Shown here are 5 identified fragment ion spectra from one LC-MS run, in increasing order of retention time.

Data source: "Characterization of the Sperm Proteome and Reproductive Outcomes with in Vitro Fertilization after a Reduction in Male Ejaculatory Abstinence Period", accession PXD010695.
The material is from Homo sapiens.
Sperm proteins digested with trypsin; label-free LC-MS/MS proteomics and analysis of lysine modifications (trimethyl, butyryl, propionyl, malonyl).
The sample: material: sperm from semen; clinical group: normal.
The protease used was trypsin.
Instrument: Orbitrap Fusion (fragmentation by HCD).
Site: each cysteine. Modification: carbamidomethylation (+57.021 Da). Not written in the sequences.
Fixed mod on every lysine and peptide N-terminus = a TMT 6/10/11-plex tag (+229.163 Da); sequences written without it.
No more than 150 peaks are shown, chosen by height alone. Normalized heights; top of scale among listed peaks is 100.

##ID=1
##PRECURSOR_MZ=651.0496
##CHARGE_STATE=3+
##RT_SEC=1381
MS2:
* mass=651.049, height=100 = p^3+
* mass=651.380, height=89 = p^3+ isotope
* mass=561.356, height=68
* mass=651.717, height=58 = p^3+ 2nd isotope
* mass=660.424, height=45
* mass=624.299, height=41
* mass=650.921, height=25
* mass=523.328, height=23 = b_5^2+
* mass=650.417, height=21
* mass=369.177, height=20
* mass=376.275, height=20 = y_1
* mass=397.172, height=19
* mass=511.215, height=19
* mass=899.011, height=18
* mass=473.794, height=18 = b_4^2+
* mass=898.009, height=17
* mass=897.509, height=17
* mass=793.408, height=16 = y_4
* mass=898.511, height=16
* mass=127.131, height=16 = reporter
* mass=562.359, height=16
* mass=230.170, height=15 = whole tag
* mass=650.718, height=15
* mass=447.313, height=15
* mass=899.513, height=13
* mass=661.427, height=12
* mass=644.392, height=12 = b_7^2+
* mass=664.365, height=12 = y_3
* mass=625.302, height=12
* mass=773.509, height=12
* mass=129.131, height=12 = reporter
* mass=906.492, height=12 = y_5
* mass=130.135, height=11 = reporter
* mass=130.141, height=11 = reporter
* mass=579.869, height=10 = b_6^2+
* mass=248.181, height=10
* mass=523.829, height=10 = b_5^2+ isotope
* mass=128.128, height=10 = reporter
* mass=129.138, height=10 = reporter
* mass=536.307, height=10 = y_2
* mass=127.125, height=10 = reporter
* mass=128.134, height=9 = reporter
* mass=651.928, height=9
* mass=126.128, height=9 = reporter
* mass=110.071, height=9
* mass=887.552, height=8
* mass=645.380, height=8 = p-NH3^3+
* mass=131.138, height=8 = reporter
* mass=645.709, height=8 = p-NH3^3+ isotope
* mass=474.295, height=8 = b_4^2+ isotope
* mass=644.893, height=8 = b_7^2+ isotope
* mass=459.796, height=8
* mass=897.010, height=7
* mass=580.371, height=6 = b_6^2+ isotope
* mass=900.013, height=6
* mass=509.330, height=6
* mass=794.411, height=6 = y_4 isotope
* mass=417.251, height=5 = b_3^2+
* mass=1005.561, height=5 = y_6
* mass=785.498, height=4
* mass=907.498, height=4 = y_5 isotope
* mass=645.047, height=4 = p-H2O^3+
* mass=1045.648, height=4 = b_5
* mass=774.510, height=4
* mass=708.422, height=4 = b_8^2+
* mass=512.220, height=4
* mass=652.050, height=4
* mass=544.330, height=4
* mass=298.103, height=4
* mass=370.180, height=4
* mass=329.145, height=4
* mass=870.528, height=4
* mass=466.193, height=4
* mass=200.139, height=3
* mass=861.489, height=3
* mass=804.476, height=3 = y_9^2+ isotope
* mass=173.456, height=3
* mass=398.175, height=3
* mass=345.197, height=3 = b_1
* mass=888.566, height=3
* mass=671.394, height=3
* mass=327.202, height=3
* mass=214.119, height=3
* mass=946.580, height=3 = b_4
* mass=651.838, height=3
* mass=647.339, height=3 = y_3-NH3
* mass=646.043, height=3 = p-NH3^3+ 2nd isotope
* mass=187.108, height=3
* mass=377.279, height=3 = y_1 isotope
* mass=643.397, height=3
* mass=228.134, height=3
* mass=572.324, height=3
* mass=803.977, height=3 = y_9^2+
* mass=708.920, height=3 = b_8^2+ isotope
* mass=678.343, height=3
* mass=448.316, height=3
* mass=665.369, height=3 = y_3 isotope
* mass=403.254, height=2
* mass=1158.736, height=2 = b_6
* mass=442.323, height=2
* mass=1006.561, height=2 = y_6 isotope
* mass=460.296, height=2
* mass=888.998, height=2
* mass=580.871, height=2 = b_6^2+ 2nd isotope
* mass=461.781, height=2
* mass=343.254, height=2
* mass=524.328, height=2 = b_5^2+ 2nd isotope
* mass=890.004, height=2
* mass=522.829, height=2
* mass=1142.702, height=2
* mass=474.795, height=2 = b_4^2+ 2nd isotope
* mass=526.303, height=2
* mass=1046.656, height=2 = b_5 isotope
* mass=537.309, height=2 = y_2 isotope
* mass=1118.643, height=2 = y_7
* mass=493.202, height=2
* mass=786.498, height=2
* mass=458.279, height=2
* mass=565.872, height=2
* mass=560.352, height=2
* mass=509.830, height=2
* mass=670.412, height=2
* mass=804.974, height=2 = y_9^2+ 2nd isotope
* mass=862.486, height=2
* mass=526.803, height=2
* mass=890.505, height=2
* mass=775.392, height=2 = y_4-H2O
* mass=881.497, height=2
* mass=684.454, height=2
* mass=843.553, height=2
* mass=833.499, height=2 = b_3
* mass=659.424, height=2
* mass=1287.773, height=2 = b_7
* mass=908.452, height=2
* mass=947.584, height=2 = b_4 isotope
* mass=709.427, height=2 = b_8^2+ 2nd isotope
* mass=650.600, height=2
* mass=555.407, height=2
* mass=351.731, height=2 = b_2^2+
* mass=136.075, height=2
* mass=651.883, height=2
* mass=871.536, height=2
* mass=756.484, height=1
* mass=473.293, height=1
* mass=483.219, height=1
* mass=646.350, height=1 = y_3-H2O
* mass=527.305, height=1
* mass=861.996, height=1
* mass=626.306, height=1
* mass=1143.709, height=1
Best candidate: DKMLVIEQCK [very high, 99%]
Mass error: +1.0 ppm
Explained intensity: 50%
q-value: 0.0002
Protein match: T-complex protein 1 subunit epsilon (CCT5, P48643)
Protein positions: 369-378

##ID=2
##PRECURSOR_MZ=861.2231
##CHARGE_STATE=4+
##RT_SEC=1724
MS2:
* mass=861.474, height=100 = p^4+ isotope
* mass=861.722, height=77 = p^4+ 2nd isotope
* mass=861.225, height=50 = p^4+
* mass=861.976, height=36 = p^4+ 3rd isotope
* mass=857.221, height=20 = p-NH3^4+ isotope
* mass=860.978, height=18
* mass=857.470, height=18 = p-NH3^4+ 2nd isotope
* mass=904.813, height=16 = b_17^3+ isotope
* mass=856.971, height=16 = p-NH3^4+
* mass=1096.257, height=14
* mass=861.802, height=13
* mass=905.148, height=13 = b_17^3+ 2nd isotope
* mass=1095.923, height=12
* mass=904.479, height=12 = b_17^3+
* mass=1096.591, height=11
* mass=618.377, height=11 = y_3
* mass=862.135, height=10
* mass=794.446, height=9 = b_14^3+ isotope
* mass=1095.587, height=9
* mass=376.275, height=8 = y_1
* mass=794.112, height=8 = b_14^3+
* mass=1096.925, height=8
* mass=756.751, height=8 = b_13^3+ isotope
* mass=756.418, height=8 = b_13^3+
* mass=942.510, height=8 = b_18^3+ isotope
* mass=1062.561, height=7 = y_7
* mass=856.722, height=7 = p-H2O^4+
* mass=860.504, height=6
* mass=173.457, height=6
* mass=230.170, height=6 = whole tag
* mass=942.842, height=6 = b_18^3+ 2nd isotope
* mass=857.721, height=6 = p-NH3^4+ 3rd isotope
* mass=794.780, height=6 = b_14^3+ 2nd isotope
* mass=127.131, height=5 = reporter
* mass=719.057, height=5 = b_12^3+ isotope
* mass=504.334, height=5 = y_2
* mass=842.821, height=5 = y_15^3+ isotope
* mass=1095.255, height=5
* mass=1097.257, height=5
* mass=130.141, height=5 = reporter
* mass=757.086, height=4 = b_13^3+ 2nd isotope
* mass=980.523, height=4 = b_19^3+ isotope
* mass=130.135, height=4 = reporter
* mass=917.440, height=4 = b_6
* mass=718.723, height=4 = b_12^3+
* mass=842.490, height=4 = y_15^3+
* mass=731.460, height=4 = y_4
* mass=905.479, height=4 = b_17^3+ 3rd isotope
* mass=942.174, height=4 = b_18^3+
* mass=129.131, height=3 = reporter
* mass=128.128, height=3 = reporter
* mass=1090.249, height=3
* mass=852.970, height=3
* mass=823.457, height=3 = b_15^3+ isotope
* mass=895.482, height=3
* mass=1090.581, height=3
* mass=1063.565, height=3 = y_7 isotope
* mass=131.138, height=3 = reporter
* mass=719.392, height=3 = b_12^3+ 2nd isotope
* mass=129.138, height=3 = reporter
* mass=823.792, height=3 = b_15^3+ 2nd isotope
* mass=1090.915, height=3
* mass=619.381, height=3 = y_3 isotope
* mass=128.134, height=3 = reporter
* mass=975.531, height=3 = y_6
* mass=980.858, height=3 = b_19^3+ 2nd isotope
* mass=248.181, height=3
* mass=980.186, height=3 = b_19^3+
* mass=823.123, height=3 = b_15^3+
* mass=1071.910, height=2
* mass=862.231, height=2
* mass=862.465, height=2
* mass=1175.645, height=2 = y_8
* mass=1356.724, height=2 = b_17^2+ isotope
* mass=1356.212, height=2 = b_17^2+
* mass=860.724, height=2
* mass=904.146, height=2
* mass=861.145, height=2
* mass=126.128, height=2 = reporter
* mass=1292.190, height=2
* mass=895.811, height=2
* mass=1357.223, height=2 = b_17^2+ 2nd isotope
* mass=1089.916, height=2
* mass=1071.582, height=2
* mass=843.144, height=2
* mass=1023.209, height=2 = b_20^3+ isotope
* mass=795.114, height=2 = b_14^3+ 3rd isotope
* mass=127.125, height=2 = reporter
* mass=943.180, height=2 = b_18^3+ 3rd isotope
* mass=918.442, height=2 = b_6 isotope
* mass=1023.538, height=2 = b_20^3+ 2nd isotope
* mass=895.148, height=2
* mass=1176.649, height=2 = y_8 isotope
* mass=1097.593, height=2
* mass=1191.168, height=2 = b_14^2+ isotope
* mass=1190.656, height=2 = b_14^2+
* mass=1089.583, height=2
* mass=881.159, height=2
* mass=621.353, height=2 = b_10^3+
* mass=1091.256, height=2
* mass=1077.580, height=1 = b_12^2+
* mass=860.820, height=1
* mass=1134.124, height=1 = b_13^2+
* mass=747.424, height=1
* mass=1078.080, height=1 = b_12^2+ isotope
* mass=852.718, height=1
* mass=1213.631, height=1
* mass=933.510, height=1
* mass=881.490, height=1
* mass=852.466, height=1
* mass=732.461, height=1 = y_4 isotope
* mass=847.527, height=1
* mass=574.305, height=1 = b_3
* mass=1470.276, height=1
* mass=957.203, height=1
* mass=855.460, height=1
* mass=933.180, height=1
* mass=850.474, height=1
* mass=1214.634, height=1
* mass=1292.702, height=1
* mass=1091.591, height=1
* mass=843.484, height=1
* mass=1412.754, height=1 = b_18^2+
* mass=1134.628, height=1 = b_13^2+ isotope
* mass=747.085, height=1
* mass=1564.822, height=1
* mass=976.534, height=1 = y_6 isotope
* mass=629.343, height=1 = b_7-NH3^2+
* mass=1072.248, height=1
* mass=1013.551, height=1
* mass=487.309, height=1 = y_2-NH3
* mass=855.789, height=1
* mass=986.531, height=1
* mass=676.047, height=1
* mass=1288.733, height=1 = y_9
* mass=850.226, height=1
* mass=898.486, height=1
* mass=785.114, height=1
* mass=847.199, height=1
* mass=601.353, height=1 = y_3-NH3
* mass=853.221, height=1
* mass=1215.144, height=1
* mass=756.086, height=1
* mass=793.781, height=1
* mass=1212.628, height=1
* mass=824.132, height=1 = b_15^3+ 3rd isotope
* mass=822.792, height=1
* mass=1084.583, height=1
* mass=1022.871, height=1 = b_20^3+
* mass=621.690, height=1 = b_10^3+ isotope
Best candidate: SQEVEDKTKEYELLSDELNQK [very high, 99%]
Mass error: -1.9 ppm
Explained intensity: 74%
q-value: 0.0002
Protein match: Kinesin-1 heavy chain (KIF5B, P33176)
Protein positions: 506-526

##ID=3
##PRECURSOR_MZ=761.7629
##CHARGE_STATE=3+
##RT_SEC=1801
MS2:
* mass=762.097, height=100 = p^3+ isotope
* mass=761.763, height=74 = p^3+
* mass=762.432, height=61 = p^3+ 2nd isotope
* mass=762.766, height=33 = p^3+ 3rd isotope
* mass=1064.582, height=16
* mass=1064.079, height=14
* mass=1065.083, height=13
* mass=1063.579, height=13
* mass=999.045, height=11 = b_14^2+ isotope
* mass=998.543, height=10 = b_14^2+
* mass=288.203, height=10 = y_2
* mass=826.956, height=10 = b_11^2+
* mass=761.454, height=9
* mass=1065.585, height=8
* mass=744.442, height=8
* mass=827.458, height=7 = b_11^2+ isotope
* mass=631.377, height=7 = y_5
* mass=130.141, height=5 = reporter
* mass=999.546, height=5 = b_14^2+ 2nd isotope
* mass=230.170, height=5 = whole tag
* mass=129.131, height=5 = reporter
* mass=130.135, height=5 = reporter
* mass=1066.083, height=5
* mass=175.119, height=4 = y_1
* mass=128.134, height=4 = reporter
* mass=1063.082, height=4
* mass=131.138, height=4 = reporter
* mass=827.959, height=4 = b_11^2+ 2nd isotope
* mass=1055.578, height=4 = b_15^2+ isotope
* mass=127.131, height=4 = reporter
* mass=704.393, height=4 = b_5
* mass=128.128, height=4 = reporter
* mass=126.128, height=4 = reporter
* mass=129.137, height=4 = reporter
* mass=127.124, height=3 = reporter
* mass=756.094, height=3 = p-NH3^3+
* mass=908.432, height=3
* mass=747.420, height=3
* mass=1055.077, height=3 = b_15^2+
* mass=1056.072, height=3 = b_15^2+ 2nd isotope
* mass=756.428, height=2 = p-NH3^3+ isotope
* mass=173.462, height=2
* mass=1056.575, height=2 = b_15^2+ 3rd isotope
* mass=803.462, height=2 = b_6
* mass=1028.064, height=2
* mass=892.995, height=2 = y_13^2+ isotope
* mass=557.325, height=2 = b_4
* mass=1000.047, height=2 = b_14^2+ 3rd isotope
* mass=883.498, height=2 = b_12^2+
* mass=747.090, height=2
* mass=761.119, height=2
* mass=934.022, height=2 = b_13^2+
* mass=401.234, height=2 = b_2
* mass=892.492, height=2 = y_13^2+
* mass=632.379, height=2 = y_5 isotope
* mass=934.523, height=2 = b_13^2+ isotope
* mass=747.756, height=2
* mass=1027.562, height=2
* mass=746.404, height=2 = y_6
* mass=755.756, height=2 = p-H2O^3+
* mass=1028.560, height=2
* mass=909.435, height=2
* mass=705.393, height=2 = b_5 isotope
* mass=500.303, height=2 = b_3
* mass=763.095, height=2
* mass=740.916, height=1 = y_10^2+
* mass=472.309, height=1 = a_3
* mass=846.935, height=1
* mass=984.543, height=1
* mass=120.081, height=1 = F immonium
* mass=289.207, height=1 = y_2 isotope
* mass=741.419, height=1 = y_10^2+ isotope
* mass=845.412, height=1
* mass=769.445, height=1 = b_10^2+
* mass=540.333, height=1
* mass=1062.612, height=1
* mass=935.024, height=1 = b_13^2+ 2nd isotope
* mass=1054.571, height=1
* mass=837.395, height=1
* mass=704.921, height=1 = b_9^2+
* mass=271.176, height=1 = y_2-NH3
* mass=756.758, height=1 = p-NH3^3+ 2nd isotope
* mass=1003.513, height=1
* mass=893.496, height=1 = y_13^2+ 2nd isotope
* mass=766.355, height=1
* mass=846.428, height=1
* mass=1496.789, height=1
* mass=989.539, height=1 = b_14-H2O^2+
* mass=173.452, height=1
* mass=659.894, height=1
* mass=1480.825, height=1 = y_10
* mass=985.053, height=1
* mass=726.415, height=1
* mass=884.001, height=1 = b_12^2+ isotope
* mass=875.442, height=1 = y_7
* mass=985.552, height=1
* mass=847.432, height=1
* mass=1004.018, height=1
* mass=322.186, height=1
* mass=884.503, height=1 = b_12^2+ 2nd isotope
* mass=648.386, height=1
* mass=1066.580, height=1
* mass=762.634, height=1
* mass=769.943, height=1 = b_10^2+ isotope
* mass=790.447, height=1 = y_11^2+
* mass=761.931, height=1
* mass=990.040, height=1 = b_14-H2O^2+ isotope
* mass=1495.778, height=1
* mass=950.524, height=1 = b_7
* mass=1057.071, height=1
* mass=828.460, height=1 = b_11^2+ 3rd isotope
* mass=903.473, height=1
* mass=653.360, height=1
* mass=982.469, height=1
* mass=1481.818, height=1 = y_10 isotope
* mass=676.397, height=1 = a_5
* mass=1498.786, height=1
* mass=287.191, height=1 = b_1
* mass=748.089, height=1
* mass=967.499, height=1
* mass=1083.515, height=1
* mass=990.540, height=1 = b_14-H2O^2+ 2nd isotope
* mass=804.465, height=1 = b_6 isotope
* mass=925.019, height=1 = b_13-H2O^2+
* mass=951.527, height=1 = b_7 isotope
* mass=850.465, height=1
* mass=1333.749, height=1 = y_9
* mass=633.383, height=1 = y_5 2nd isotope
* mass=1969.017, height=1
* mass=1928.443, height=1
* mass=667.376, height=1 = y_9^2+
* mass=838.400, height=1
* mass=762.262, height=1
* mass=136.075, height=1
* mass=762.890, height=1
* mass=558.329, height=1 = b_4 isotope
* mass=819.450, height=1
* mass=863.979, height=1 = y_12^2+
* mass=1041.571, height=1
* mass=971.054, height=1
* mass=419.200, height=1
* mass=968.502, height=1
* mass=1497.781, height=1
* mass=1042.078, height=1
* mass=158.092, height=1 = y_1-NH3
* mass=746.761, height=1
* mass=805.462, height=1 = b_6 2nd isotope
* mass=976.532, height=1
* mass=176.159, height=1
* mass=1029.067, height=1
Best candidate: GNVGFVFTKEDLTEIR [very high, 99%]
Mass error: -0.3 ppm
Explained intensity: 75%
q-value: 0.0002

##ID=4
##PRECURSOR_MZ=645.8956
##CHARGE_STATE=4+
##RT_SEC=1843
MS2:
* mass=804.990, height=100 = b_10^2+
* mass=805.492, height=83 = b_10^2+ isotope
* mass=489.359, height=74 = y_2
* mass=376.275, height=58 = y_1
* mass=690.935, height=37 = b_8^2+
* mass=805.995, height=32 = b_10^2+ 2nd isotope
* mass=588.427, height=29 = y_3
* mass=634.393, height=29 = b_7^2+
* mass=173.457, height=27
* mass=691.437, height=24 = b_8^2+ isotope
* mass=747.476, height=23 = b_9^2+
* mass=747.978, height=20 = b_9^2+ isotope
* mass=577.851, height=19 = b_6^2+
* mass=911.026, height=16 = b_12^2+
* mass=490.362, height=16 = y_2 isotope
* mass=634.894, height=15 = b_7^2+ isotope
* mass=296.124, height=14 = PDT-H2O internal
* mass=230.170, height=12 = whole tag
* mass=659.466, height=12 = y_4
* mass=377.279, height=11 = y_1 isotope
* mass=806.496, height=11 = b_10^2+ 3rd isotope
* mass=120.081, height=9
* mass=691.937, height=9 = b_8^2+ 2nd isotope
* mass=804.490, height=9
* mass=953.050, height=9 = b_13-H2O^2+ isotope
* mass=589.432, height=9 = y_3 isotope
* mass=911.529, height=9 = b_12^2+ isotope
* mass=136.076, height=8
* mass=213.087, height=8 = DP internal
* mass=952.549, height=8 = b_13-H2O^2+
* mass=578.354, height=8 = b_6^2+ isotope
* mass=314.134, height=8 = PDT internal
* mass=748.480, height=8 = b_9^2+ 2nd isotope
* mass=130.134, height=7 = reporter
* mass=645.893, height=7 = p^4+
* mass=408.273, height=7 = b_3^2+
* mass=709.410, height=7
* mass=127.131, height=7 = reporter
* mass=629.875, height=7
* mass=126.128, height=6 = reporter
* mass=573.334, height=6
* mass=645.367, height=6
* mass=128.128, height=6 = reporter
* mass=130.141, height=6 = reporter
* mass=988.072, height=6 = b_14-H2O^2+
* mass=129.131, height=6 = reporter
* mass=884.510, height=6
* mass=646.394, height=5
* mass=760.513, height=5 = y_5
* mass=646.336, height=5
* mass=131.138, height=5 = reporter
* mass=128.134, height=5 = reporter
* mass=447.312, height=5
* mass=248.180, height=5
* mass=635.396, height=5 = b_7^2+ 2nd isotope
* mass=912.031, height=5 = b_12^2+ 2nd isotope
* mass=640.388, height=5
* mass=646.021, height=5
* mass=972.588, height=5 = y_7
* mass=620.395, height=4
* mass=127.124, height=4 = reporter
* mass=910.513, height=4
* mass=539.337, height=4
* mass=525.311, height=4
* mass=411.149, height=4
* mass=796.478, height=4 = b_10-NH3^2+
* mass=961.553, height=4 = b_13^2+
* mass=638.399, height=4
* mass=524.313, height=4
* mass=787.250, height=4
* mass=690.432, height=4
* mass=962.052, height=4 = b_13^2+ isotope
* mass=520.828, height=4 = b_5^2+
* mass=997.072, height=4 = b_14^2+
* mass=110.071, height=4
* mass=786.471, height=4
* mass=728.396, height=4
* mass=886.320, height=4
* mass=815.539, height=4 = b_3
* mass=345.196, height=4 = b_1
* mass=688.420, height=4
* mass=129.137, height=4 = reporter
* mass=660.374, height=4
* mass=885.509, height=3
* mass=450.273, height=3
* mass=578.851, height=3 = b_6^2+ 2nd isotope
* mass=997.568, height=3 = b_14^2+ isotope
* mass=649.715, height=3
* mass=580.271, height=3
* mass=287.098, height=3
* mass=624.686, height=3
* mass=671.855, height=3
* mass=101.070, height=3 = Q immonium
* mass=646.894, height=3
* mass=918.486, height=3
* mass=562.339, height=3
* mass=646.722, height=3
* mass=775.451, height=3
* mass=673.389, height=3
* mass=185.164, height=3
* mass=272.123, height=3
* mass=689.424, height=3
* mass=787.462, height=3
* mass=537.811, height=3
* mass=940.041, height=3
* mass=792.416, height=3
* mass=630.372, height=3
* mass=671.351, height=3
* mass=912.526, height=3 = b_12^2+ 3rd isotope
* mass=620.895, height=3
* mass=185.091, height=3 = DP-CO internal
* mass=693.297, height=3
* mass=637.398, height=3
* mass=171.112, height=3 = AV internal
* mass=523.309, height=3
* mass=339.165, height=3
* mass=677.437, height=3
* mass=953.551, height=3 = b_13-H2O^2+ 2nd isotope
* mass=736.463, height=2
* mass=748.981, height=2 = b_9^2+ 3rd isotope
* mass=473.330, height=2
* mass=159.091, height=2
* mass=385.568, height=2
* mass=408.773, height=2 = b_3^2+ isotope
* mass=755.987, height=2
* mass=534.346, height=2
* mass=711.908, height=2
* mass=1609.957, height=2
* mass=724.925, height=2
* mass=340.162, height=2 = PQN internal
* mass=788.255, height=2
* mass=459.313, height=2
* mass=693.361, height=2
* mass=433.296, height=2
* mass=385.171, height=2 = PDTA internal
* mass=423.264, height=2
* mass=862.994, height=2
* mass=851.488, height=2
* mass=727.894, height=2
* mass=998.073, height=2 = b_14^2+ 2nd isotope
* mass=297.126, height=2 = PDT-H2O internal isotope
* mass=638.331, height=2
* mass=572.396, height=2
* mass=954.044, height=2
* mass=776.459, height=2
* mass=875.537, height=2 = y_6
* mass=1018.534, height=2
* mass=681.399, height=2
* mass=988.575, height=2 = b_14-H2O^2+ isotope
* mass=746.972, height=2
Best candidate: DIKPQNLLLDPDTAVLK [very high, 99%]
Mass error: +1.0 ppm
Explained intensity: 73%
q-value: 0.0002
Protein match: Glycogen synthase kinase-3 beta (GSK3B, P49841)
Protein positions: 181-197

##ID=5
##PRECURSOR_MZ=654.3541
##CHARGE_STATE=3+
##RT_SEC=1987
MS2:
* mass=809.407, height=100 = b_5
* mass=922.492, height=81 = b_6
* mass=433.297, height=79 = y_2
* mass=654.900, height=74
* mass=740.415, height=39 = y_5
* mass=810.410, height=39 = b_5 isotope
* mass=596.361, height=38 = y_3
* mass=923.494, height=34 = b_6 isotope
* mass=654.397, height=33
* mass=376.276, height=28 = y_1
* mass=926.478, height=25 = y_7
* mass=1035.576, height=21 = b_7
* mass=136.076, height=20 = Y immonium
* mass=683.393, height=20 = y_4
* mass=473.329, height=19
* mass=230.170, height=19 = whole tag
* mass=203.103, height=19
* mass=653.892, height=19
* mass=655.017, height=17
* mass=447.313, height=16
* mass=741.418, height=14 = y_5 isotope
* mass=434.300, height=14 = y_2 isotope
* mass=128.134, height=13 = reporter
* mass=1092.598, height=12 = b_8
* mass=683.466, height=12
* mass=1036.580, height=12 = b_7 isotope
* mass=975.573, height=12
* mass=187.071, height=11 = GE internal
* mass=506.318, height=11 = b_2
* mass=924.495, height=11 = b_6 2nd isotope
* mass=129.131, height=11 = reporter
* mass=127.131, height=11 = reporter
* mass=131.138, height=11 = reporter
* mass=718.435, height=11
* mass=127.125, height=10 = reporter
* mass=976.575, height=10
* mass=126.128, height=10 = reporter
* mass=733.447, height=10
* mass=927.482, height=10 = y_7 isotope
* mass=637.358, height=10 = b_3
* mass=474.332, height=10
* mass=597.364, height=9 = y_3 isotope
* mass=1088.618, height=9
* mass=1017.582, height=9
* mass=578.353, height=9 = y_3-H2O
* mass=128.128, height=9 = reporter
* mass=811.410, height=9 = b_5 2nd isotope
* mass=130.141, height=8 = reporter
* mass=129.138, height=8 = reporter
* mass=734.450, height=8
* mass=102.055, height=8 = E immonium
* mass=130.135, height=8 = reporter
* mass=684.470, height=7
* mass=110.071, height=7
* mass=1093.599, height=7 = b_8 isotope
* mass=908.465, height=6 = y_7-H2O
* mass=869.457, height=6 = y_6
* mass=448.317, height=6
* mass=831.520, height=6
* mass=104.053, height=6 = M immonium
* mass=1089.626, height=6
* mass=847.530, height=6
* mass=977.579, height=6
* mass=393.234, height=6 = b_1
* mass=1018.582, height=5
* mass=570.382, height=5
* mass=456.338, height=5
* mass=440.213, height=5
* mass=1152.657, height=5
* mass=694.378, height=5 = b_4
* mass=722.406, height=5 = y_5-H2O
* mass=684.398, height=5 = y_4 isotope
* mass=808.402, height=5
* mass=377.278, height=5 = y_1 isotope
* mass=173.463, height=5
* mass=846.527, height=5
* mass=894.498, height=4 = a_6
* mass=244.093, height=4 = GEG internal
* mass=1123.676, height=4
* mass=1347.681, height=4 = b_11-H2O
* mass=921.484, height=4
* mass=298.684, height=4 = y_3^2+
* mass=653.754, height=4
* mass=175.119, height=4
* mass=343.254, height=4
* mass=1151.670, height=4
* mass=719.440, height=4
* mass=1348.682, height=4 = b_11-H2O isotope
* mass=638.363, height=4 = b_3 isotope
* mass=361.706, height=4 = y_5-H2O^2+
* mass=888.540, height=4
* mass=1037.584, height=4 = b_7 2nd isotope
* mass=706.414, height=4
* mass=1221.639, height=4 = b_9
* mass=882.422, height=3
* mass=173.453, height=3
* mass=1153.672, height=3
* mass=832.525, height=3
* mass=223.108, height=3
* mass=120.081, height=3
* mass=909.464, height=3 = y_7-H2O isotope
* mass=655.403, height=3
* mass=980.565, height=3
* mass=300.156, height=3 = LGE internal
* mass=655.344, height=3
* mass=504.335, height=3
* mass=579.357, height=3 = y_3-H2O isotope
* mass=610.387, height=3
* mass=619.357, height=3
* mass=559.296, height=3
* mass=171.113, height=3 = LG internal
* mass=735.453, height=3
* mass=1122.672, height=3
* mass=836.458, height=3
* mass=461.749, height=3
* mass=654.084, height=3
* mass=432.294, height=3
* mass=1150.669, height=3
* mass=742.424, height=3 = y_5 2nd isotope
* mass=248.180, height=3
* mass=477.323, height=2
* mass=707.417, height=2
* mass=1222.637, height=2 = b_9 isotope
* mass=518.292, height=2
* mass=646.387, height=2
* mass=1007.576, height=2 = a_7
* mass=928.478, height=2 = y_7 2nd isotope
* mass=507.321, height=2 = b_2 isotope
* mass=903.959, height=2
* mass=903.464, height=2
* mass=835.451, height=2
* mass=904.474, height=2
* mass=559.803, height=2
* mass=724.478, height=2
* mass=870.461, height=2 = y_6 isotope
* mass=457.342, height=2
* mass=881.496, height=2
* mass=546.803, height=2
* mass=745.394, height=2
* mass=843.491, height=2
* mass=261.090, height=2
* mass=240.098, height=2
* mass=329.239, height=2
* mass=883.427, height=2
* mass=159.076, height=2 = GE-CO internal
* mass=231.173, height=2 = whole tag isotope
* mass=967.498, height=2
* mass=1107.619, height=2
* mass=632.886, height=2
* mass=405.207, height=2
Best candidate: YLMGDLLGEGSYGK [very high, 99%]
Mass error: +1.2 ppm
Explained intensity: 63%
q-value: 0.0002
Protein match: Serine/threonine-protein kinase STK11 (STK11, Q15831)
Protein positions: 49-62
Another precursor seems to contribute: LLNIPINDIIHPK [z=3] - b_2 (456.338); y_2 (473.329); b_3 (570.382); y_3 (610.387); b_4 (683.466); b_8 (1122.672)